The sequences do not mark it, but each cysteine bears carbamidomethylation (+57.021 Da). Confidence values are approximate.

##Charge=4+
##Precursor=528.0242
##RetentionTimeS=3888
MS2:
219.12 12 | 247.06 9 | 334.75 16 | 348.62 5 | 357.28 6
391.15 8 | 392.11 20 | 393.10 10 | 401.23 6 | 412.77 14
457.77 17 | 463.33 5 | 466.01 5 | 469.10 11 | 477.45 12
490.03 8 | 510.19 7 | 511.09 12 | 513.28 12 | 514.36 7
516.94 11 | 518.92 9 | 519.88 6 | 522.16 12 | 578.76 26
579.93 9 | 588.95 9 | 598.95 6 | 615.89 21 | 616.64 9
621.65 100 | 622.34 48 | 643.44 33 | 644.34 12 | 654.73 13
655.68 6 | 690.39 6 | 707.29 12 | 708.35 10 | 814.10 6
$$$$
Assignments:
m/z 401.23: y6^2
m/z 457.77: y7^2 +L
m/z 522.16: y8^2 +E
m/z 578.76: y9^2 +L
m/z 643.44: y10^2 +E
m/z 707.29: y11^2 +Q
m/z 814.10: y13^2 +NV
m/z 588.95: y14^3 +H
m/z 621.65: y15^3 +V
m/z 247.06: b2 +FV
m/z 412.77: b7^2
m/z 477.45: b8^2 +E
m/z 513.28: y8-18^2
m/z 219.12: a2
m/z 654.73: b11^2 or y16^3
What it could be: {"FVVHNVQELELLMMHNR": 0.99}
Modified residues: none | Chemical formula: C93H149N27O25S2 | Bond coverage: 9 of 16 | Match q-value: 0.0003 | Precursor neutral mass: 2108.068 Da | Stretches of unproven order: F1-V2, N5-V6, L12-R17

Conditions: Digestion was done with trypsin. Fragmentation mode: CID. Low-resolution MS/MS; allow 0.5 m/z on fragment masses.